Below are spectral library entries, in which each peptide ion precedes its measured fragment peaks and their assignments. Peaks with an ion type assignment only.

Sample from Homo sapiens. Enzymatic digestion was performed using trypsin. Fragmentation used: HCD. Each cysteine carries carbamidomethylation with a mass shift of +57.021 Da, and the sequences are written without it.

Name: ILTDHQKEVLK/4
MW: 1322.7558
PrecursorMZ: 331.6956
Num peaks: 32
101.07 4 Imm-Q
101.11 4 Imm-K
110.07 22 Imm-H
129.10 100 y_1-H2O
130.09 42 y_1-NH3
147.11 60 y_1
187.14 9 LT-CO internal
199.18 11 a_2
201.12 5 EV-CO internal
215.14 3 LT internal
217.08 3 TD internal
229.12 3 EV internal
242.19 4 y_2-H2O
253.09 8 DH internal
260.20 19 y_2
266.12 5 HQ internal
336.13 3 TDH-H2O internal
354.14 6 TDH internal
359.26 6 y_3
366.54 3 y_9+++
404.23 3 y_10+++
441.26 24 y_7++
470.30 3 y_4-H2O
482.20 4 TDHQ internal
488.31 5 y_4
489.77 5 y_8-H2O++
498.78 10 y_8++
540.29 9 y_9-H2O++
549.30 26 y_9++
616.40 4 y_5
727.43 3 y_6-NH3
744.46 5 y_6
Match confidence: 0.99

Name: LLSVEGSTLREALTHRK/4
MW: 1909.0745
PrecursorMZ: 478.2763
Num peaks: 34
102.06 4 Imm-E
110.07 3 Imm-H
129.10 11 y_1-H2O
147.11 3 y_1
159.11 92 SV-CO internal
173.13 3 LS-CO internal
183.11 5 LS-H2O internal
187.11 30 SV internal
199.18 56 a_2
201.12 9 LS internal
211.11 2 VE-H2O internal
227.18 19 b_2
229.12 4 VE internal
314.21 2 b_3
316.15 3 SVE internal
440.27 3 y_3
456.93 3 y_12+++
499.94 7 y_13+++
532.96 5 y_14+++
533.30 5 y_14+++ iso1
541.32 5 y_4
561.98 8 y_15+++
612.86 3 y_10++
654.40 3 y_5
656.38 5 y_11++
656.88 6 y_11++ iso1
675.88 3 y_12-H2O++
684.89 53 y_12++
740.41 9 y_13-H2O++
740.90 12 y_13-NH3++
749.41 100 y_13++
798.94 8 y_14++
842.46 4 y_15++
842.96 5 y_15++ iso1
Match confidence: 0.99